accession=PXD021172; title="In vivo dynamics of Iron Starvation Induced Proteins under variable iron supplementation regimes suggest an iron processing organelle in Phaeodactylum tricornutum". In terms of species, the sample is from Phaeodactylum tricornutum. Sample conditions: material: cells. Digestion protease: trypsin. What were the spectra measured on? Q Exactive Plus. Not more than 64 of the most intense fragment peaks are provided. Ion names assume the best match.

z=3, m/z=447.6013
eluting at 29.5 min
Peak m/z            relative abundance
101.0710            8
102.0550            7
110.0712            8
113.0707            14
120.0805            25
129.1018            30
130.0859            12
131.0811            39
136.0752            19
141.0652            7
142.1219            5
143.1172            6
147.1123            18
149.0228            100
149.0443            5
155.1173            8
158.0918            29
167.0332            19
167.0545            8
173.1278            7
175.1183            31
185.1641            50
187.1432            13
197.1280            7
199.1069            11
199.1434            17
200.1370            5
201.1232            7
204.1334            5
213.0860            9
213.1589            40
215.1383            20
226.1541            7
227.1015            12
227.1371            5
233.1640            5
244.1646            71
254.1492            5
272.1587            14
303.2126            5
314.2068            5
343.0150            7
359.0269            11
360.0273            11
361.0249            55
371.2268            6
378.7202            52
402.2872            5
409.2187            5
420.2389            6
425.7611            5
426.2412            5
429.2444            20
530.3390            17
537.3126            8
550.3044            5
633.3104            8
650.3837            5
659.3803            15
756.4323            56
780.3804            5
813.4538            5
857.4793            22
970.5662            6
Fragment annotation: 175.1183 [y1 +R]; 303.2126 [y2 +K]; 530.3390 [y4 +QV]; 659.3803 [y5 +E]; 756.4323 [y6 +P]; 378.7202 [y6++]; 857.4793 [y7 +T]; 429.2444 [y7++]; 970.5662 [y8 +L]; 272.1587 [b2 +[Carbamidomethyl]-TI]; 371.2268 [b3 +V]; 158.0918 [y1-NH3]; 420.2389 [y7-H2O++]; 254.1492 [b2-H2O]; 131.0811 [a1]; 244.1646 [a2]; 314.2068 [internal-VLT]; 101.0710 [immonium Q]; 102.0550 [immonium E]
Candidate: [Carbamidomethyl]-TIVLTPEQVKR
Probability: 65%
Precursor neutral mass: 1339.782 Da